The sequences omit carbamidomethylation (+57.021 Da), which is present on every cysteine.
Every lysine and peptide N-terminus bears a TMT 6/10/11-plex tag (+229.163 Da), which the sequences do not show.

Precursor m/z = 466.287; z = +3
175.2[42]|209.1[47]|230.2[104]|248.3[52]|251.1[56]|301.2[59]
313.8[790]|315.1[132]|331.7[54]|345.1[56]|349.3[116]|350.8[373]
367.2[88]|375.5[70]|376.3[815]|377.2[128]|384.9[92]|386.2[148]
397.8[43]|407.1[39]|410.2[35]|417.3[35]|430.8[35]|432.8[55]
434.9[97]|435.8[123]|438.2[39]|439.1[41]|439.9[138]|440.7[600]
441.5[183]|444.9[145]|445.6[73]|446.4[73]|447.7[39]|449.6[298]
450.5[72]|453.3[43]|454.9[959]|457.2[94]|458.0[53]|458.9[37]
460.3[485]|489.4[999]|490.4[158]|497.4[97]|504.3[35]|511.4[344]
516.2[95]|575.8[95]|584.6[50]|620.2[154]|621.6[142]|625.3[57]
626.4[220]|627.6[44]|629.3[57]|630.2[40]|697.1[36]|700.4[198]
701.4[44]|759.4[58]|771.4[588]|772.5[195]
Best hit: HVYAAHLK
Reliability: high
Modified residues: only the fixed ones
Formula: C60[13C]8H107N15[15N]2O14
Calculated monoisotopic mass: 1395.8392 Da
Matched intensity: 66%
Taxon: Paratrimastix pyriformis
Peptide ends: one end was not made by the enzyme
Labelled peaks:
  489.4 y_2+
  454.9 b_6++
  376.3 y_1+
  313.8 y_3++
  771.4 b_5+
  460.3 parent-H2O+++
  350.8 b_4++
  511.4 b_7++
  626.4 y_3+
  700.4 b_4+
  772.5 b_5+ iso1
  490.4 y_2+ iso1
  386.2 b_5++
  315.1 b_3++
  377.2 y_1+ iso1
  349.3 y_4++
  516.2 y_7++
  384.9 y_5++
  367.2 b_1+
  629.3 b_3+
  701.4 b_4+ iso1
  438.2 a_2+

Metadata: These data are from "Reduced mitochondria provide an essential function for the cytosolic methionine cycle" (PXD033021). Source species: Paratrimastix pyriformis. The sample: material: cells; tmt channels: differential centrifugation subcellular fractions (LOPIT). The enzyme used for digestion was trypsin. Acquisition details: instrument Orbitrap Fusion, fragmentation CID. The fragment scans are low resolution (about ±0.5 m/z).